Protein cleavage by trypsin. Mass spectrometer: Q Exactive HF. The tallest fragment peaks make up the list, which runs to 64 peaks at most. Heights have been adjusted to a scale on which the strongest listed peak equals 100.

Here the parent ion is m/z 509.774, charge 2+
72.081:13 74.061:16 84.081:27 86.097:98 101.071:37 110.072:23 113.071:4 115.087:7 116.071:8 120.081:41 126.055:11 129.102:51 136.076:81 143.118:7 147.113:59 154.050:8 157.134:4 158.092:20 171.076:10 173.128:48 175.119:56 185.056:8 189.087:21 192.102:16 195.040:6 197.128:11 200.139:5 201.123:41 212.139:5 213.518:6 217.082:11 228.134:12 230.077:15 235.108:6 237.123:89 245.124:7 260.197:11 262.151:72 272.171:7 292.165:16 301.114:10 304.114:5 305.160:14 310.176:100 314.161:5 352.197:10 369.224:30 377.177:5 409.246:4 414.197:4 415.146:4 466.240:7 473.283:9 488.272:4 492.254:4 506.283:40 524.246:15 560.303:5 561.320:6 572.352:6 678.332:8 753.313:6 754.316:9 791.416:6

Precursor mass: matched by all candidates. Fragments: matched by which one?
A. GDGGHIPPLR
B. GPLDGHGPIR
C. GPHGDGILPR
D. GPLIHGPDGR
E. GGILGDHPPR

Final answer: E, GGILGDHPPR.

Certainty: firm, 99%
Peak labels: y1 175.119, y2 272.171, y3 369.224, y4 506.283, y6 678.332, y7 791.416, b3 228.134, y1-NH3 158.092, y3-NH3 352.197, y4-H2O 488.272, a3 200.139, immonium L/I 86.097, immonium H 110.072